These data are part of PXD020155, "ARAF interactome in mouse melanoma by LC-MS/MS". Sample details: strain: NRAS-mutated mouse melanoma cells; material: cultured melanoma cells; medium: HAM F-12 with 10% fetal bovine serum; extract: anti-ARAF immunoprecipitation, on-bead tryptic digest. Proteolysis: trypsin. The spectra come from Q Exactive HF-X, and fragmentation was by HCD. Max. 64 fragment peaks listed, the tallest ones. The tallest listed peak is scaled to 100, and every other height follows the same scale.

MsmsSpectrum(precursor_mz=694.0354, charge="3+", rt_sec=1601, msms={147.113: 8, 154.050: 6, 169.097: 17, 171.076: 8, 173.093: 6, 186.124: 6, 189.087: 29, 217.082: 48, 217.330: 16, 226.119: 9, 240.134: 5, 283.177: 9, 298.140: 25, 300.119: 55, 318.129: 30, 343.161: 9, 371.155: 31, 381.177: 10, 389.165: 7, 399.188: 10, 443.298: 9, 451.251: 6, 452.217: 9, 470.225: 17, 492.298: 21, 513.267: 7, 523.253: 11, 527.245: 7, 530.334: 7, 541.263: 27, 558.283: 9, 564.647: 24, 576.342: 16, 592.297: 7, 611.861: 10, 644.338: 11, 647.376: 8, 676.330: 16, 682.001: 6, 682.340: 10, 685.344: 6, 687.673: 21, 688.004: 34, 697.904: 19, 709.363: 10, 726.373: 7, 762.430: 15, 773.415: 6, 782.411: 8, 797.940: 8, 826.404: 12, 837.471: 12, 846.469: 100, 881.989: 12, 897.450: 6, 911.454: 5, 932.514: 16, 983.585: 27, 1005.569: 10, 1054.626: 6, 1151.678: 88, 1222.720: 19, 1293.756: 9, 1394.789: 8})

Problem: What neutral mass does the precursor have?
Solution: Computed: 2079.084 Da. Method: (m/z − 1.00728) × 3.

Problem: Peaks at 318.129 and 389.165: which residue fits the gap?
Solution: A residue mass of 71.037, that of alanine (A), matches the observed gap of 71.036.

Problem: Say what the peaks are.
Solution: 147.113 = y1 | 443.298 = y4 | 530.334 = y5 | 983.585 = y9 | 492.298 = y9(2+) | 1054.626 = y10 | 1151.678 = y11 | 576.342 = y11(2+) | 1222.720 = y12 | 611.861 = y12(2+) | 1293.756 = y13 | 647.376 = y13(2+) | 1394.789 = y14 | 697.904 = y14(2+) | 762.430 = y15(2+) | 797.940 = y16(2+) | 846.469 = y17(2+) | 881.989 = y18(2+) | 932.514 = y19(2+) | 217.082 = b2 | 318.129 = b3 | 389.165 = b4 | 837.471 = y17-H2O(2+) | 300.119 = b3-H2O | 371.155 = b4-H2O | 189.087 = a2 | 169.097 = int(AP) | 173.093 = int(TA) | 240.134 = int(APA) | 298.140 = int(PAE) | 399.188 = int(ETAP) | 470.225 = int(PAETA) | 541.263 = int(PAETAA)

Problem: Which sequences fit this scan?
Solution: SETAPAETAAPAPVEKSPAKK - 0.99